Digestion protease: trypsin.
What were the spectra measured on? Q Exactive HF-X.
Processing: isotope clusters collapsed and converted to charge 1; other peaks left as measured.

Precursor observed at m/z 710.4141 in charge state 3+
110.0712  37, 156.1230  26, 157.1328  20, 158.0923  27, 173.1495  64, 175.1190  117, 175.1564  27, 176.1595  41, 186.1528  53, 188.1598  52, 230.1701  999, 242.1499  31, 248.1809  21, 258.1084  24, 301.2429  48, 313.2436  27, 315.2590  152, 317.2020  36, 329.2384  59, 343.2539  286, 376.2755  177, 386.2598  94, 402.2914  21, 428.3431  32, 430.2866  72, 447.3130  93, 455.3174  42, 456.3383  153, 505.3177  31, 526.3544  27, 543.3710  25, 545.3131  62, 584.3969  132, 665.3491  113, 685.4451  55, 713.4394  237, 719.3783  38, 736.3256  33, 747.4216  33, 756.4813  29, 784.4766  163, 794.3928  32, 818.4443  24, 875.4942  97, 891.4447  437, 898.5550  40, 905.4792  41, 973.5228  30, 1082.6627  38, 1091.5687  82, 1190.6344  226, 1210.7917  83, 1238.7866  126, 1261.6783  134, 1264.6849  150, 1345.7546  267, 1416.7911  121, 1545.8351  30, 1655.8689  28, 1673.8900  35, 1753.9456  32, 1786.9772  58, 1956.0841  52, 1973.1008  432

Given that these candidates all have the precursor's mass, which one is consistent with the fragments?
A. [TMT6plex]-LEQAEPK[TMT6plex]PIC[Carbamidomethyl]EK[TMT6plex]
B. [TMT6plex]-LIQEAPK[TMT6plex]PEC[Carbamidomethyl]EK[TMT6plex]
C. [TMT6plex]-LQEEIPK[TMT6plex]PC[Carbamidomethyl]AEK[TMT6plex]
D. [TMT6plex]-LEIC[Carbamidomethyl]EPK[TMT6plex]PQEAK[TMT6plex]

B, [TMT6plex]-LIQEAPK[TMT6plex]PEC[Carbamidomethyl]EK[TMT6plex]. Matched b and y fragment ions: 7 for A, 17 for B, 5 for C and 5 for D.

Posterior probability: 99%
Fragment matches: y(1) = 376.2755; y(2) = 505.3177; y(3) = 665.3491; y(4) = 794.3928; y(5) = 891.4447; y(7) = 1345.7546; y(8) = 1416.7911; y(9) = 1545.8351; y(10) = 1673.8900; y(11) = 1786.9772; b(1) = 343.2539; b(2) = 456.3383; b(3) = 584.3969; b(4) = 713.4394; b(5) = 784.4766; b(7) = 1238.7866; b(11) = 1753.9456; y(10)-H2O = 1655.8689; a(1) = 315.2590; a(2) = 428.3431; a(4) = 685.4451; a(5) = 756.4813; a(7) = 1210.7917; internal IQ = 242.1499; internal QE = 258.1084; internal PK[TMT6plex] = 455.3174; internal APK[TMT6plex] = 526.3544; whole tag = 230.1701